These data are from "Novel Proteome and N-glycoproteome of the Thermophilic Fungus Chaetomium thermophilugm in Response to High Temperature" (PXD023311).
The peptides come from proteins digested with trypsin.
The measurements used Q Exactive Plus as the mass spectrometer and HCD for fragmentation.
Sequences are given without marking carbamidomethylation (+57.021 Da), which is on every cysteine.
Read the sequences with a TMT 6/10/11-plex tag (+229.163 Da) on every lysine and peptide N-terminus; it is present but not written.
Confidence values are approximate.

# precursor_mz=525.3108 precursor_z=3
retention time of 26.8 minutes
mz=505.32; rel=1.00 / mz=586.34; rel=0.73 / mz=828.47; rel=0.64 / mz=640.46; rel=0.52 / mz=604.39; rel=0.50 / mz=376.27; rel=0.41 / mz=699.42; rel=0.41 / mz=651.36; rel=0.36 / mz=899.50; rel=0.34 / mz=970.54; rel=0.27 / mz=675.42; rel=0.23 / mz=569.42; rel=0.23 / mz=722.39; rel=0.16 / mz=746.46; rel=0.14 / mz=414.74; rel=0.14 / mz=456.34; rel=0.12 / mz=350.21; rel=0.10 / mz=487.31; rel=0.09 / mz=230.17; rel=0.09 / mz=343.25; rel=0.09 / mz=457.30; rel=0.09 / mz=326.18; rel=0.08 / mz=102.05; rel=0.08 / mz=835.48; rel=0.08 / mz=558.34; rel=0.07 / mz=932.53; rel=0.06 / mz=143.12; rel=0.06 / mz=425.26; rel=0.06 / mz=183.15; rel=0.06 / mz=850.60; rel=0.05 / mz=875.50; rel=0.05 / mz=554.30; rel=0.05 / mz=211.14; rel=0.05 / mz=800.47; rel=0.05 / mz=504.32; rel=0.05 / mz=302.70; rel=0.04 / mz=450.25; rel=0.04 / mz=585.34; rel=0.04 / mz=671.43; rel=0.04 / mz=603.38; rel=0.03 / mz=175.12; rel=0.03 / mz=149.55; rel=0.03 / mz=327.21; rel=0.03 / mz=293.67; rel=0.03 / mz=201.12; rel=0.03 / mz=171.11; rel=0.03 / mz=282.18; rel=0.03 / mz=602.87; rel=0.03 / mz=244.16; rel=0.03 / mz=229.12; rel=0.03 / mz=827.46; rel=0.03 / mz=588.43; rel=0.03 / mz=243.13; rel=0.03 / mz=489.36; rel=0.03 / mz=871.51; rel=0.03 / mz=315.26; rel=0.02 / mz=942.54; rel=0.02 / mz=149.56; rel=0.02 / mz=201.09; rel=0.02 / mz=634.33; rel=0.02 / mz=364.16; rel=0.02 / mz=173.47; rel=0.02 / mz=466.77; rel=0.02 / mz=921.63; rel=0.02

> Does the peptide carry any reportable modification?
No, nothing to report.

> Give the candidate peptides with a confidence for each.
INELEAAVEK
Confidence in the match: firm, 99%

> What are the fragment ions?
ion	m/z
y1	376.27
y2	505.32
y3	604.39
y3^2	302.70
y4	675.42
y5	746.46
y6	875.50
b1	343.25
b2	457.30
b3	586.34
b4	699.42
b5	828.47
b6	899.50
b7	970.54
y2-18	487.31
y2-18^2	244.16
a1	315.26
a3	558.34
a4	671.43
a5	800.47
a6	871.51
a7	942.54
int AV-28	143.12
int AV	171.11
int EA	201.09
int VE-28	201.12
int VE	229.12
int EL	243.13
immonium E	102.05
intact tag	230.17
Looks chimeric with: LLLAPLAPEHIR (3+), giving y1 175.12, y3 425.26, b2 456.34, y4 554.30, b3 569.42, b4 640.46, y5 651.36, y6 722.39, y7 835.48, b6 850.60, b7 921.63, y8 932.53